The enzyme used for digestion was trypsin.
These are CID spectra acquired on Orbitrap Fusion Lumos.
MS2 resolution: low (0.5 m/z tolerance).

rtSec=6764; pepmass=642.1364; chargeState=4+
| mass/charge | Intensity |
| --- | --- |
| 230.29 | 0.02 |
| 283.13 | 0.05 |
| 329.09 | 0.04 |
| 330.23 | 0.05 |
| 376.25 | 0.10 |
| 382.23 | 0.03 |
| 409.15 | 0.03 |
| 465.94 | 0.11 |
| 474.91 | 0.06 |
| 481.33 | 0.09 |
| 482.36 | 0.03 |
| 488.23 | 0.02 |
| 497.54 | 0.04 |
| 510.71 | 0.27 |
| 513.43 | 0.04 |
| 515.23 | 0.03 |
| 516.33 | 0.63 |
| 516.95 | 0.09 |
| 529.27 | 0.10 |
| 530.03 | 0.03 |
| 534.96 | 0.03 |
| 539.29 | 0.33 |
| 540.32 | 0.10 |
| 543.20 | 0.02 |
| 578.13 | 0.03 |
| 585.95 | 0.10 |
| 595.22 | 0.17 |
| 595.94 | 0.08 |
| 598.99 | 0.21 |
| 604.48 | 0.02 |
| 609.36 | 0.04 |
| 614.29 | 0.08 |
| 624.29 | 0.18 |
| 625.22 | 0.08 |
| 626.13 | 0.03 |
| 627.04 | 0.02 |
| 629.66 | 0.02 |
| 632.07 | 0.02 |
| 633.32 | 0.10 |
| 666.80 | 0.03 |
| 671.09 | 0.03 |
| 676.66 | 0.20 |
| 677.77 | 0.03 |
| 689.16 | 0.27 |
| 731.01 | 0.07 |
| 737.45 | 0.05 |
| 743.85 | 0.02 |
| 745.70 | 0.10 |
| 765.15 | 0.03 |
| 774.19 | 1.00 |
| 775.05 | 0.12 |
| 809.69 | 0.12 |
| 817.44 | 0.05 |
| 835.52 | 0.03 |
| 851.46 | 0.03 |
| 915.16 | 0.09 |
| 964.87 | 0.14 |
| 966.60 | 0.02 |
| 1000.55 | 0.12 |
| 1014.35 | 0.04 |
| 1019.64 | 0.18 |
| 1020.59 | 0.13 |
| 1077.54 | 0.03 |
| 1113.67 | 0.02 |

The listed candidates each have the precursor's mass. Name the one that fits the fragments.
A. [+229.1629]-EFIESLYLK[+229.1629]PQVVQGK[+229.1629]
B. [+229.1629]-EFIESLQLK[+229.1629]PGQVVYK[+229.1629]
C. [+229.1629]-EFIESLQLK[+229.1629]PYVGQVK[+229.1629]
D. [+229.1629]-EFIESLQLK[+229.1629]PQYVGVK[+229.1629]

B = [+229.1629]-EFIESLQLK[+229.1629]PGQVVYK[+229.1629]. Matched b and y ions by option: 7 for A, 16 for B, 13 for C and 12 for D.

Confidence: very high
Matched peaks: 376.25 = y1 | 488.23 = b2-H2O | 539.29 = y2 | 540.32 = y2 iso1 | 595.22 = b8^2 | 689.16 = y8^2 | 737.45 = y4 | 745.70 = y9^2 | 774.19 = b9^2 | 809.69 = y10^2 | 817.44 = b5-H2O | 835.52 = b5 | 915.16 = b12^2 | 964.87 = b13^2 | 1014.35 = b14^2 | 1019.64 = y7 | 1020.59 = y7 iso1